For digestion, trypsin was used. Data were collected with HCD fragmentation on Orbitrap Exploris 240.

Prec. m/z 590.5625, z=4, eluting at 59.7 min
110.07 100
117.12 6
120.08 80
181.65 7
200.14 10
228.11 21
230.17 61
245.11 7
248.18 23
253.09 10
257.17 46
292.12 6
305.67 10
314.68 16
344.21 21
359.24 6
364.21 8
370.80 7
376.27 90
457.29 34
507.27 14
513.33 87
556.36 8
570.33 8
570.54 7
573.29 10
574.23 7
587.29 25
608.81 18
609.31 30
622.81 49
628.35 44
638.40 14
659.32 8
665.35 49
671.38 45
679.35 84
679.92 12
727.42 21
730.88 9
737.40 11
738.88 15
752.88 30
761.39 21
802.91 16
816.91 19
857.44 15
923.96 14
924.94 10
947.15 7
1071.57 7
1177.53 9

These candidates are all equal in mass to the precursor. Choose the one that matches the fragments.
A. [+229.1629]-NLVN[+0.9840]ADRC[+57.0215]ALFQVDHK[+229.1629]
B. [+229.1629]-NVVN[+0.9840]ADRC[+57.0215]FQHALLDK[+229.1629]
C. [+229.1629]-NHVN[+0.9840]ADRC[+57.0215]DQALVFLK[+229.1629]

A, that is, [+229.1629]-NLVN[+0.9840]ADRC[+57.0215]ALFQVDHK[+229.1629]. Counting the matched b and y ions gives 19 for A, 3 for B and 2 for C.

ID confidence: almost certain
Interpreted peaks: H immonium (110.07); F immonium (120.08); intact tag (230.17); int(DH) (253.09); y_2++ (257.17); y_3-H2O++ (305.67); y_3++ (314.68); b_1+ (344.21); y_1-NH3+ (359.24); y_4++ (364.21); y_1+ (376.27); b_2+ (457.29); b_7++ (507.27); y_2+ (513.33); b_3+ (556.36); b_8++ (587.29); b_9++ (622.81); y_3+ (628.35); b_4+ (671.38); b_10++ (679.35); y_4+ (727.42); b_11++ (752.88); b_12++ (816.91); b_6+ (857.44); b_14++ (923.96)